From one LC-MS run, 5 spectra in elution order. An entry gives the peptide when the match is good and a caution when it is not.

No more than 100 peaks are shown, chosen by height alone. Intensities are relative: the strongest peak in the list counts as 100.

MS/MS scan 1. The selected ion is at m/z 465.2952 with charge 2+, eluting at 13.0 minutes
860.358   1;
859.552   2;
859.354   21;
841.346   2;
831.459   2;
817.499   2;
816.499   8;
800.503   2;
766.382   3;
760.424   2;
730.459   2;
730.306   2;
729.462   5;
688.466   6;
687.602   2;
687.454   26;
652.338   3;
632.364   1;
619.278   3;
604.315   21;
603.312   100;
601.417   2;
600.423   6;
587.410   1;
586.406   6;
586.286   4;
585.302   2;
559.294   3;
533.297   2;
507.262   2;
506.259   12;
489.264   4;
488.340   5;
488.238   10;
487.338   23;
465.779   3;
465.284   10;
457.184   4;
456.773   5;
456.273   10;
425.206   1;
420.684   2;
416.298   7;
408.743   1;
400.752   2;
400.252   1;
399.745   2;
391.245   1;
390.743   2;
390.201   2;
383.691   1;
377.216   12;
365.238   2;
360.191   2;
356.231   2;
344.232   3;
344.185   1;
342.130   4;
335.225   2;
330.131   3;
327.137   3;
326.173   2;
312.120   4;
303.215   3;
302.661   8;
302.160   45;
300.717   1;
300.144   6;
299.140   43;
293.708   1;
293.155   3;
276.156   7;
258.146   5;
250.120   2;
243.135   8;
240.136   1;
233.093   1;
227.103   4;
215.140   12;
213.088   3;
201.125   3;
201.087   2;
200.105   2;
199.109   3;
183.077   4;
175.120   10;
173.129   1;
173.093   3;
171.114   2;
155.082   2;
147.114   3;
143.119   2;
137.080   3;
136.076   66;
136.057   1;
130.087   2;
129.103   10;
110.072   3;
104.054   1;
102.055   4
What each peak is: y(1)+ (175.120) | y(2)+ (303.215) | y(3)+ (416.298) | y(4)+ (487.338) | y(5)+ (586.406) | y(5)++ (293.708) | y(6)+ (687.454) | y(6)++ (344.232) | y(7)+ (816.499) | b(2)+ (243.135) | b(3)+ (344.185) | y(6)-H2O++ (335.225) | y(7)-H2O++ (399.745) | b(3)-H2O+ (326.173) | a(2)+ (215.140) | E immonium (102.055) | y(4)+ 13C (488.340) | y(5)+ 13C (587.410) | y(7)+ 13C (817.499)
Best hit: LETVAIKR
Confidence: probable
Chemical formula: C41H76N12O12; Share of listed intensity explained: 19%; Order not shown by the fragments: none
Likely also present: YYPETTR (2+), giving b(2)+ (327.137) | y(3)+ (377.216) | y(4)+ (506.259) | y(5)+ (603.312) | y(6)+ (766.382)

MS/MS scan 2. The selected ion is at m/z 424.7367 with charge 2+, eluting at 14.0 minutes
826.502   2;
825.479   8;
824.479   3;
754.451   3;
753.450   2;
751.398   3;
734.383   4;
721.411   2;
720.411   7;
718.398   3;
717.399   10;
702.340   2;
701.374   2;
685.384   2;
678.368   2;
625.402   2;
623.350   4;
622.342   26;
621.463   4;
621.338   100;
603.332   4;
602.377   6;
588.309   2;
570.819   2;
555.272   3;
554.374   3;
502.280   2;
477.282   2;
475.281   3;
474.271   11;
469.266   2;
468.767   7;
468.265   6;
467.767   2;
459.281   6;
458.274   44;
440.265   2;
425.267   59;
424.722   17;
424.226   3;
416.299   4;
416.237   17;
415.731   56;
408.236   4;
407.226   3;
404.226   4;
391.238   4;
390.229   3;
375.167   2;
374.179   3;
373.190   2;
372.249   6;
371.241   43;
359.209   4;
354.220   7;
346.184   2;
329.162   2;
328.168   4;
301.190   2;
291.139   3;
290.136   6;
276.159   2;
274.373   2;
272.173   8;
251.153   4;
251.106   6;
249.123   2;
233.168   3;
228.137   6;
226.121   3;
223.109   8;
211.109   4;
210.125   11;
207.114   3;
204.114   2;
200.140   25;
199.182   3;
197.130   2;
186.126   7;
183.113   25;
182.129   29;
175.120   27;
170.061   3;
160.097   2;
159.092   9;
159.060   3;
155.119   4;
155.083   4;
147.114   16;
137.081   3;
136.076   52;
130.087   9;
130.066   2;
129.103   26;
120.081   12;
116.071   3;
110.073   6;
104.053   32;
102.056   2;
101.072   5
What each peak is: y(1)+ (175.120) | y(3)+ (371.241) | y(4)+ (458.274) | y(5)+ (621.338) | y(6)+ (720.411) | b(2)+ (228.137) | y(4)-H2O+ (440.265) | y(5)-H2O+ (603.332) | b(2)-H2O+ (210.125) | b(2)-NH3+ (211.109) | b(3)-H2O+ (373.190) | a(1)+ (101.072) | a(2)+ (200.140) | parent-H2O++ (415.731) | internal PV (197.130) | internal YS-CO (223.109) | internal YS (251.106) | Y immonium (136.076) | Y immonium 13C (137.081) | parent-H2O++ 13C (416.237) | y(4)+ 13C (459.281) | y(5)+ 13C (622.342) | y(5)+ 13C2 (623.350) | y(6)+ 13C (721.411)
Best hit: QVYSPVR
Confidence: probable
Chemical formula: C38H61N11O11; Share of listed intensity explained: 49%; Order not shown by the fragments: P5-V6

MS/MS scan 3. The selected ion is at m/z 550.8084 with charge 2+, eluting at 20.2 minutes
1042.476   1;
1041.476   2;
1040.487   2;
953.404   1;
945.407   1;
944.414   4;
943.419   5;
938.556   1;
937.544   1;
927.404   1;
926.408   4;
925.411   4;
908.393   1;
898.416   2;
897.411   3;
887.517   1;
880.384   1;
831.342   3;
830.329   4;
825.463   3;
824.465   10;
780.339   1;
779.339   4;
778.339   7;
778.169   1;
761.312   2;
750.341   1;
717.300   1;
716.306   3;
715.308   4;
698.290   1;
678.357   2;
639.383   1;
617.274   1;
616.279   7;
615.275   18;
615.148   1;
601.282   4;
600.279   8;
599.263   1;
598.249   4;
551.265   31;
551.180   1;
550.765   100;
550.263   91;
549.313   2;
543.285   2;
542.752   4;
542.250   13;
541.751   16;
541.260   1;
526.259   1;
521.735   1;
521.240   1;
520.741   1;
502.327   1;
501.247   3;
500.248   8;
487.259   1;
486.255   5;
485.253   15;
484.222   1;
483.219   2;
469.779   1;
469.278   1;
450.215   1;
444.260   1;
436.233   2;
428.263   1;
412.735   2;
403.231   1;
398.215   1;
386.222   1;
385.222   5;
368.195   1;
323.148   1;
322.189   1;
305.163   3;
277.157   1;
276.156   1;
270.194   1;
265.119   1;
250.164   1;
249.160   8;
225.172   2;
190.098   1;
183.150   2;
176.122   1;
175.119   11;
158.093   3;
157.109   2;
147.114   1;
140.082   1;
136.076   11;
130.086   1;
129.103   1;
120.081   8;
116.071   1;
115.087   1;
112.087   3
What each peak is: y(1)+ (147.114) | y(2)+ (276.156) | y(4)+ (502.327) | y(5)+ (639.383) | y(7)+ (824.465) | y(7)++ (412.735) | y(8)+ (937.544) | y(8)++ (469.278) | b(2)+ (277.157) | y(1)-H2O+ (129.103) | y(1)-NH3+ (130.086) | a(2)+ (249.160) | Y immonium (136.076) | a(2)+ 13C (250.164) | y(8)++ 13C (469.779) | y(7)+ 13C (825.463) | y(8)+ 13C (938.556)
Best hit: YIGQHLLEK
Confidence: likely

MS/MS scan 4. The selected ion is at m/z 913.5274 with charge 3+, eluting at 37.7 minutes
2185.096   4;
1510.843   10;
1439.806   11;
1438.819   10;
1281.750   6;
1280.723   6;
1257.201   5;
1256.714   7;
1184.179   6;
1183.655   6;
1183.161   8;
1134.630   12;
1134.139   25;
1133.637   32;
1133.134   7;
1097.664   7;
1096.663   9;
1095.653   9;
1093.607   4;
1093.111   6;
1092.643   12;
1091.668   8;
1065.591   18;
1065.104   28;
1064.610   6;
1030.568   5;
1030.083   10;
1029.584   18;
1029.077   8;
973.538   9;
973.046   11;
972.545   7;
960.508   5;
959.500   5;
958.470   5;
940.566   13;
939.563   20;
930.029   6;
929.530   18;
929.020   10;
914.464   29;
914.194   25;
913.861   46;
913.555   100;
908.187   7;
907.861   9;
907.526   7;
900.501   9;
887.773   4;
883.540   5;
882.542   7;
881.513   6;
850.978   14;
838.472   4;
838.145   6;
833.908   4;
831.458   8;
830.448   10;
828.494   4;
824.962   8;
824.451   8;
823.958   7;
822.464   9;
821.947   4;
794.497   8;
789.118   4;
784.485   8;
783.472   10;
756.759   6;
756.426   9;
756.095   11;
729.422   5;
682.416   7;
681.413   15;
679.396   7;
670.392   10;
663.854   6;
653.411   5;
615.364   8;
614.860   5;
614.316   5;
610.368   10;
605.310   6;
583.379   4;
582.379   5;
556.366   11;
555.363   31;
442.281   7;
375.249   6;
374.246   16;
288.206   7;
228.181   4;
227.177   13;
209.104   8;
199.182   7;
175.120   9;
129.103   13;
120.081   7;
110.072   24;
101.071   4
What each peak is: no assignments
Best hit: not identified

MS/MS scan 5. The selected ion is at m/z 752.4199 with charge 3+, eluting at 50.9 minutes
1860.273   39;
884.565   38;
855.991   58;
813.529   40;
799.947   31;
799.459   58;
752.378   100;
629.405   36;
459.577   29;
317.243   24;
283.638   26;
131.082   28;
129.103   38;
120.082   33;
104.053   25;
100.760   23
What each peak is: y(5)+ (629.405) | y(7)+ (813.529) | y(8)+ (884.565) | y(16)++ (799.459) | a(2)+ (131.082)
Best hit: SAGDTILGGDDKAGIAAILEVLR
Confidence: possible

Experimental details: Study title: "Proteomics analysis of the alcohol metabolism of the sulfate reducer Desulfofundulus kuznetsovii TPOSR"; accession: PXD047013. Biological source: Desulfofundulus sp. TPOSR. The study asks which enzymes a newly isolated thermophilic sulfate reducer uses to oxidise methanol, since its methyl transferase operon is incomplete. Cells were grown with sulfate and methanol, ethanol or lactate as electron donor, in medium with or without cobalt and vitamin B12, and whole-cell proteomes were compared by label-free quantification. The sample: strain: TPOSR (DSM 110707); genome: GCF_011393055.1; material: cells; treatment: lactate (20 mM) as electron donor; time: mid-exponential phase. Protease used: trypsin. The instrument in this experiment was Orbitrap Exploris 480; ions were fragmented by HCD.